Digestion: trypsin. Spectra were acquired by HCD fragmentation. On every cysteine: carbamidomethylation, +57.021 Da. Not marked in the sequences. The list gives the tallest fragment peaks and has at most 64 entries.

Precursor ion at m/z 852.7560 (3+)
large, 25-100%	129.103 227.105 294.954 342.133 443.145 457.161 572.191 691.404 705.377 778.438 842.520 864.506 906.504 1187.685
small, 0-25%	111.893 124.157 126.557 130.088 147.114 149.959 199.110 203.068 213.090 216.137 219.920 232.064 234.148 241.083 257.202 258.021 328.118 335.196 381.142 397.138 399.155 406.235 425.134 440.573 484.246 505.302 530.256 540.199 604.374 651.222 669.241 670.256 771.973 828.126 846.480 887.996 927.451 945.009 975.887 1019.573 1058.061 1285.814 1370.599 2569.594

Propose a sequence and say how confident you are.
[Gln->pyro-Glu]-QESDPEDDDVKKPALQSSVVATSK - 0.99

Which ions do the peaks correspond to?
129.10	y1-H2O
130.09	y1-NH3
147.11	y1
213.09	a2
216.14	y2-H2O
234.15	y2
241.08	b2
328.12	b3
335.20	y3
342.13	DPE internal
406.24	y4
425.13	b4-H2O
443.15	b4
457.16	DPED internal
505.30	y5
540.20	b5
572.19	PEDDD internal
604.37	y6
651.22	b6-H2O
669.24	b6
691.40	y7
771.97	y15(2+)
778.44	y8
906.50	y9
1019.57	y10
1187.69	y12

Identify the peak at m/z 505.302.
Identity of m/z 505.302: y5 - the last 5 residues (VATSK), charge 1+.

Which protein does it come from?
Pinin (PNN, Q9H307), residues 98 to 121.

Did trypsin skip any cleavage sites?
After K11; 1 in total.